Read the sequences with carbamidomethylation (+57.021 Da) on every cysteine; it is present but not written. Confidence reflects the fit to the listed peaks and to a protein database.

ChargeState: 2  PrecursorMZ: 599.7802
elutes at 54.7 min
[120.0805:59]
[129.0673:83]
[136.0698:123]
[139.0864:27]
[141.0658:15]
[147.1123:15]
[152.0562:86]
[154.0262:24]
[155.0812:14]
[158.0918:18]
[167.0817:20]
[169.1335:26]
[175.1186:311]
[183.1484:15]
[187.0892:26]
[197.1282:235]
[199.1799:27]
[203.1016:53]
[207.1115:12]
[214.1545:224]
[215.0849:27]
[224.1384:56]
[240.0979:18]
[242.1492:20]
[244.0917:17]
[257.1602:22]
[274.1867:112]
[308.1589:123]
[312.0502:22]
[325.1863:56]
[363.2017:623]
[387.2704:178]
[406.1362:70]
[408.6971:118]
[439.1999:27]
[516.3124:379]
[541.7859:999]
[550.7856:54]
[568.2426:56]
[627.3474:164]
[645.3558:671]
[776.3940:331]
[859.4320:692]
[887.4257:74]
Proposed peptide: QIT[Phospho]MEELVR - secure
Modifications: phosphorylation on T3
Theoretical neutral mass: 1197.5465 Da
Error: -0.5 ppm
Intensity explained: 53%
Bonds covered: 7 of 8
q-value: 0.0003
Protein: Plectin (PLEC, Q15149)
Taxon: Homo sapiens
Neutral mass: 1197.546 Da
Order not fixed by the main ion series: Q1-I2
Peaks accounted for:
[120.0805:59] [?]
[129.0673:83] [?]
[136.0698:123] [?]
[139.0864:27] [?]
[141.0658:15] [?]
[147.1123:15] [?]
[152.0562:86] [?]
[154.0262:24] [?]
[155.0812:14] [?]
[158.0918:18] [y1-NH3]
[167.0817:20] [?]
[169.1335:26] [?]
[175.1186:311] [y1]
[183.1484:15] [?]
[187.0892:26] [?]
[197.1282:235] [?]
[199.1799:27] [?]
[203.1016:53] [?]
[207.1115:12] [?]
[214.1545:224] [a2]
[215.0849:27] [?]
[224.1384:56] [b2-H2O]
[240.0979:18] [?]
[242.1492:20] [b2]
[244.0917:17] [?]
[257.1602:22] [y2-NH3]
[274.1867:112] [y2]
[308.1589:123] [?]
[312.0502:22] [?]
[325.1863:56] [b3-H3PO4]
[363.2017:623] [?]
[387.2704:178] [y3]
[406.1362:70] [b3-NH3]
[408.6971:118] [?]
[439.1999:27] [?]
[516.3124:379] [y4]
[541.7859:999] [?]
[550.7856:54] [precursor-H3PO4++]
[568.2426:56] [?]
[627.3474:164] [y5-H2O]
[645.3558:671] [y5]
[776.3940:331] [y6]
[859.4320:692] [y7-H3PO4]
[887.4257:74] [?]

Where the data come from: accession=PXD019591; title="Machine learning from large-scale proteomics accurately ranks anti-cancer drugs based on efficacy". Taxonomy: Homo sapiens. Sample conditions: material: cancer cell line. The proteins had been digested by trypsin. Mass spectrometer: Q Exactive Plus.